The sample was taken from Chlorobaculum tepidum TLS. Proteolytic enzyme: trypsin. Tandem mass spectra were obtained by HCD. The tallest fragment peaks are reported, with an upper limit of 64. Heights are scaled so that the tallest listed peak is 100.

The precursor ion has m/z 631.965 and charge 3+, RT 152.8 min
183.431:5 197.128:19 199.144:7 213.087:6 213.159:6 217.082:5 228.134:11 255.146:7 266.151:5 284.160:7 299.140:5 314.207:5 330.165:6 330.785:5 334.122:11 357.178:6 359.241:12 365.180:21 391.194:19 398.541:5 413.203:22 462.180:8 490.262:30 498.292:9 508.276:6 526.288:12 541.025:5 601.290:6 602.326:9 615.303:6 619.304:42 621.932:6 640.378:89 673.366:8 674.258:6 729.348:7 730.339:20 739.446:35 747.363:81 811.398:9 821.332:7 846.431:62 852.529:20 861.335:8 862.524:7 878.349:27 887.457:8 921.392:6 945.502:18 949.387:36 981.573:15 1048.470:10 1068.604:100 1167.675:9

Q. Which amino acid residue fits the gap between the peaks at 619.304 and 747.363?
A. Between the peaks lies a gap of 128.059, matching glutamine (Q), for which the residue mass is 128.059.

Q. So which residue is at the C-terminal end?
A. Arginine [R].

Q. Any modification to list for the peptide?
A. Modified: yes (oxidation on M2).

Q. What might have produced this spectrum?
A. WM[Oxidation]QPDFGAVVQEVTDR (99%)

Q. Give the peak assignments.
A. {"199.144": "internal-VV", "213.087": "internal-PD", "217.082": "internal-TD", "228.134": "internal-VQ", "330.165": "internal-EVT", "334.122": "b2", "357.178": "internal-VQE", "365.180": "y6-H2O 2+", "391.194": "y3", "462.180": "b3", "490.262": "y4", "601.290": "y5-H2O", "619.304": "y5", "674.258": "b5", "729.348": "y6-H2O", "730.339": "y6-NH3", "747.363": "y6", "821.332": "b6", "846.431": "y7", "878.349": "b7", "921.392": "a8", "945.502": "y8", "949.387": "b8"}